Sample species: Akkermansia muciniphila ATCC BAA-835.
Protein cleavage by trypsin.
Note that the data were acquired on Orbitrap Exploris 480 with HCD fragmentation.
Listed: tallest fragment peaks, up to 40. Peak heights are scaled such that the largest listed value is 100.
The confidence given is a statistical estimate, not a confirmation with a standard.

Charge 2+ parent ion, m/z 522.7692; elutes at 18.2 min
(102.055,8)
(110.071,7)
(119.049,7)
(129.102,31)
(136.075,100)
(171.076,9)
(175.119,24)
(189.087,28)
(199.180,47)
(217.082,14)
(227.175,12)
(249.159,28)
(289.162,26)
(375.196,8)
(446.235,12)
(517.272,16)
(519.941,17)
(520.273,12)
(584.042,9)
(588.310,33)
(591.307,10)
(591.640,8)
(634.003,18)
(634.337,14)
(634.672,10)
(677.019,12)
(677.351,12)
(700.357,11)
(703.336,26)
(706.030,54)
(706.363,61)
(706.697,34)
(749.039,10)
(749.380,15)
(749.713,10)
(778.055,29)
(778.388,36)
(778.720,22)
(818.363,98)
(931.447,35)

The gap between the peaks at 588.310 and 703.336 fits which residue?
The step is 115.026; aspartate (D) has residue mass 115.027 and matches it.

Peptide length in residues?
Residue count: 9.

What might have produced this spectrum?
ILDDAIDNR (99%)

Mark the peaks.
175.119 is y_1, 289.162 is y_2, 517.272 is y_4, 588.310 is y_5, 703.336 is y_6, 818.363 is y_7, 931.447 is y_8, 227.175 is b_2, 199.180 is a_2

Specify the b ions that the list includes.
b2.

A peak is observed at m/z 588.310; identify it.
Ion y_5 is the peak at m/z 588.310: the last 5 residues (AIDNR), charge 1+.